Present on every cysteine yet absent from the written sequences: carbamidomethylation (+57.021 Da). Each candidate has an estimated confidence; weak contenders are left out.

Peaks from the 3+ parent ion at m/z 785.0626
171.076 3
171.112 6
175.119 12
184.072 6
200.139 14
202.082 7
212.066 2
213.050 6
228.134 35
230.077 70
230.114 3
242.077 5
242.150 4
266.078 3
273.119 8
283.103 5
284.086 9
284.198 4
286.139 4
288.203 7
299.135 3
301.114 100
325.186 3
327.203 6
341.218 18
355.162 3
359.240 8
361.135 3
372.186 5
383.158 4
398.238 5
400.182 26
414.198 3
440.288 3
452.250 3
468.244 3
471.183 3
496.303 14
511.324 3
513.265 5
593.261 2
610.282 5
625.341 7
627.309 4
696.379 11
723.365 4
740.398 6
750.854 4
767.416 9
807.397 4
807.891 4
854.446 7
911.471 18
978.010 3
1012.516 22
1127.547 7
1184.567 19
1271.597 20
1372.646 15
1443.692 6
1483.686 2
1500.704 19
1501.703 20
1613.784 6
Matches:
- NDAVLNILGATSGDTGSAAEHALR, probability 99%
Modified residues: none
Calculated monoisotopic mass: 2352.1670 Da
Error: -0.4 ppm
Intensity explained: 92%
Backbone bonds with an ion: 22 of 23
Observed mass: 2352.166 Da
Order taken from the database: N1-D2
Annotation: 175.119 [y1]; 288.203 [y2]; 359.240 [y3]; 496.303 [y4]; 625.341 [y5]; 696.379 [y6]; 767.416 [y7]; 854.446 [y8]; 911.471 [y9]; 1012.516 [y10]; 1127.547 [y11]; 1184.567 [y12]; 1271.597 [y13]; 1372.646 [y14]; 1443.692 [y15]; 1500.704 [y16]; 750.854 [y16^2]; 1613.784 [y17]; 807.397 [y17^2]; 230.077 [b2]; 301.114 [b3]; 400.182 [b4]; 513.265 [b5]; 627.309 [b6]; 740.398 [b7]; 1483.686 [y16-NH3]; 212.066 [b2-H2O]; 213.050 [b2-NH3]; 283.103 [b3-H2O]; 284.086 [b3-NH3]; 383.158 [b4-NH3]; 610.282 [b6-NH3]; 723.365 [b7-NH3]; 202.082 [a2]; 273.119 [a3]; 372.186 [a4]; 171.112 [internal AV]; 200.139 [internal LN-CO]; 228.134 [internal LN]; 230.114 [internal GAT]; 242.150 [internal LGA]; 284.198 [internal AVL]; 286.139 [internal DAV]; 327.203 [internal VLN]; 341.218 [internal LNI]; 361.135 [internal TSGD]; 398.238 [internal AVLN]; 440.288 [internal VLNI]; 1501.703 [y16 iso1]

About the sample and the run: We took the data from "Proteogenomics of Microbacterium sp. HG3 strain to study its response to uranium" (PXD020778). Source organism: Microbacterium sp. Sample details: strain: HG3. Cleavage enzyme: trypsin. Analysis was carried out on Q Exactive HF.